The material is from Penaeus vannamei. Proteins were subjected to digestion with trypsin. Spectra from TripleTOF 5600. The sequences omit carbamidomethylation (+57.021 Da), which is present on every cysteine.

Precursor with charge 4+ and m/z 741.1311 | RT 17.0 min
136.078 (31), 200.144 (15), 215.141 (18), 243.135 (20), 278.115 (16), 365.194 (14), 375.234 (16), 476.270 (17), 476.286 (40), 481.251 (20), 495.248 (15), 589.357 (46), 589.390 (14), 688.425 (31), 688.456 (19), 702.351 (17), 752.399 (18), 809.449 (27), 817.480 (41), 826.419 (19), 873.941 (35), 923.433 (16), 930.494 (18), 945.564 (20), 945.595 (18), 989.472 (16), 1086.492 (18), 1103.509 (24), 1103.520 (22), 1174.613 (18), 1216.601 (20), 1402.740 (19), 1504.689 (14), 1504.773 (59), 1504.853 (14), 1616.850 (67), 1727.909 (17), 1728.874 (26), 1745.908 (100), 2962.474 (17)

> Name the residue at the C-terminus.
Arginine, symbol R.

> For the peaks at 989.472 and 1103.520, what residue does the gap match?
Taking the difference yields 114.048, in agreement with asparagine (N), residue mass 114.043.

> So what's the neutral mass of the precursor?
The calculation (m/z − 1.00728) × 4 returns 2960.495 Da.

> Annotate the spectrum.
{"136.08": "immonium Y", "243.14": "internal-IE", "278.12": "internal-YN", "365.19": "b3", "375.23": "y3", "476.27": "b4-NH3", "476.29": "y4", "495.25": "b8²⁺", "589.36": "y5", "688.43": "y6", "752.40": "y13²⁺", "817.48": "y7", "826.42": "b7", "945.56": "y8", "989.47": "b8", "1086.49": "b9-NH3", "1103.52": "b9", "1216.60": "b10", "1402.74": "y12", "1616.85": "y14", "1727.91": "y15-H2O", "1728.87": "y15-NH3", "1745.91": "y15"}

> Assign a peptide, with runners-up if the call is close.
LNHKDFAYNIEITNNNDKEVLTTVR (confident, 99%)

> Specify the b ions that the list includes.
b3, b7, b8, b9 and b10.